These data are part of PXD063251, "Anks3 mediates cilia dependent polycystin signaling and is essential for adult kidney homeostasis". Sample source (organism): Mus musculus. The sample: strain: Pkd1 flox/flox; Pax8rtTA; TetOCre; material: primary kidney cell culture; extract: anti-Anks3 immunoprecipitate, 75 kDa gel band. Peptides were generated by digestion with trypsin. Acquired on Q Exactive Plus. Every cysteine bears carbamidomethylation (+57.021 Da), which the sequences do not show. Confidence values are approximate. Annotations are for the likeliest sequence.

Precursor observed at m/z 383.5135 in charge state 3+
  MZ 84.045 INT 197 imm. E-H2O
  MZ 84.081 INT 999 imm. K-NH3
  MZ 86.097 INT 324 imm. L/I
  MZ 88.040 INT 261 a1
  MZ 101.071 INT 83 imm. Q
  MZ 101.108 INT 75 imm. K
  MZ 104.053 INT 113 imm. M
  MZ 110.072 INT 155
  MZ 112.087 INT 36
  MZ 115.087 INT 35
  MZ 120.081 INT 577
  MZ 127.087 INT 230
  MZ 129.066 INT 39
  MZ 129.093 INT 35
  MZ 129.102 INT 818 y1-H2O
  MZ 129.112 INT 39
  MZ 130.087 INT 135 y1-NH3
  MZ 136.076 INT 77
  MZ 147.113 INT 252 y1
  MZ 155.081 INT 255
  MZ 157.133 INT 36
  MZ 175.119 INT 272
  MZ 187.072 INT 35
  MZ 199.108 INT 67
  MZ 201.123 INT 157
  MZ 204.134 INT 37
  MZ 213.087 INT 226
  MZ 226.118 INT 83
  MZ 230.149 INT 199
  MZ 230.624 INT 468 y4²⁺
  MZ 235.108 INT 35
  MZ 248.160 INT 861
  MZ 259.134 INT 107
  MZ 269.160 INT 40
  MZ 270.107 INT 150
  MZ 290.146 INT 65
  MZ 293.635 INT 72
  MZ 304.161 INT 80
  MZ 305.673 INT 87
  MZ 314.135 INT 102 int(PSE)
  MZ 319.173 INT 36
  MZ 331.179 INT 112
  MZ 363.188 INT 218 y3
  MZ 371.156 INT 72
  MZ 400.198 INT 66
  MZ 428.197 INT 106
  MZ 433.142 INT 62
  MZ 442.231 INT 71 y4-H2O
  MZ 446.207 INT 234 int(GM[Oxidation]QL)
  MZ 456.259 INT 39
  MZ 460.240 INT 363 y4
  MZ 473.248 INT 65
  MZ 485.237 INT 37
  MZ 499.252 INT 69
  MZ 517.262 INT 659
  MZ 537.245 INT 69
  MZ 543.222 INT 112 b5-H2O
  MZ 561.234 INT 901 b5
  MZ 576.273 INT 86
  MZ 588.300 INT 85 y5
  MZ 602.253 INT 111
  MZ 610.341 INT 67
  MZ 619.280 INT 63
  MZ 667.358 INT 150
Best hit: DGM[Oxidation]QLQPSEK
Reliability: 0.99
Bonds covered: 4 of 9
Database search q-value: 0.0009
Source protein: Obscurin (Obscn, A2AAJ9)
Residues: 2367-2376
Organism: Mus musculus
Precursor neutral mass: 1147.519 Da